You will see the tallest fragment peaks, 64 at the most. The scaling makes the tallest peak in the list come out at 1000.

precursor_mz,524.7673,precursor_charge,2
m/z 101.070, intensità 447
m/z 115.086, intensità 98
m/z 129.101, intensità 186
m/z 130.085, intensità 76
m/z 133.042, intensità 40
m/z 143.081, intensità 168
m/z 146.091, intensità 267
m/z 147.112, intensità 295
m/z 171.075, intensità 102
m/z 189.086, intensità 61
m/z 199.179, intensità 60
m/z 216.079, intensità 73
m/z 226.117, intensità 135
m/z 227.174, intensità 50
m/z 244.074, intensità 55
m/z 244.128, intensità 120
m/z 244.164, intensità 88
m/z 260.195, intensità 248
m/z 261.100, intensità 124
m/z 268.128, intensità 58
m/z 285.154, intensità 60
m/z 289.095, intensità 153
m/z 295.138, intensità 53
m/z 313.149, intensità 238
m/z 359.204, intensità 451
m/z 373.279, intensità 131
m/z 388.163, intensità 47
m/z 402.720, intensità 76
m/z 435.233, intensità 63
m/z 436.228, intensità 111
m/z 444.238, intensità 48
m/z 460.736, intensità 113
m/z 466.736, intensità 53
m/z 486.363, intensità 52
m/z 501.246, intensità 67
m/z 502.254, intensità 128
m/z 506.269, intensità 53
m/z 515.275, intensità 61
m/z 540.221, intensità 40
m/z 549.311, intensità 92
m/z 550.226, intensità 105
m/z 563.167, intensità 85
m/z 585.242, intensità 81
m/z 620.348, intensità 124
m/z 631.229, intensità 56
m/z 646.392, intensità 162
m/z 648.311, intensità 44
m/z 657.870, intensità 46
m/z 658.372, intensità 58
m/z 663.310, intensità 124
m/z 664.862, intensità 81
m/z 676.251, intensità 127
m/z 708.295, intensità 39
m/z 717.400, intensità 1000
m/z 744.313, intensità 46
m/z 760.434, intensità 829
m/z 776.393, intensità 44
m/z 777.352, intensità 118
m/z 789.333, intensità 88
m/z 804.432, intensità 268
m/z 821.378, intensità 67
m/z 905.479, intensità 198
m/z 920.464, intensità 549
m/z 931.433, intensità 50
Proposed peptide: (+57.02)-AC(+57.02)NC(+57.02)LLLK, probability 0.90
Mods: carbamidomethylation on the N-terminus, carbamidomethylation on C2 and carbamidomethylation on C4
Explained intensity: 41%
Bond coverage: 7 of 7
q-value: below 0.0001
Stretches of unproven order: none
Fragment ions: 101.070 is a1+ | 129.101 is y1-H2O+ | 130.085 is y1-NH3+ | 133.042 is imm(C(cam)) | 147.112 is y1+ | 260.195 is y2+ | 261.100 is a2+ | 289.095 is b2+ | 373.279 is y3+ | 388.163 is internal-NC(+57.02)L | 460.736 is y7++ | 486.363 is y4+ | 501.246 is internal-NC(+57.02)LL | 563.167 is b4+ | 646.392 is y5+ | 676.251 is b5+ | 760.434 is y6+ | 789.333 is b6+ | 920.464 is y7+

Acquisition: The analysed material came from Homo sapiens. Exploratory study of the proteome of neuromelanin granules and the surrounding substantia nigra tissue, isolated by laser microdissection from post-mortem brains of dementia with Lewy bodies cases and healthy controls. Global label-free data-dependent proteomics was validated by targeted parallel reaction monitoring. Digested with trypsin. Precursors were fragmented using HCD; instrument: Orbitrap Fusion Lumos.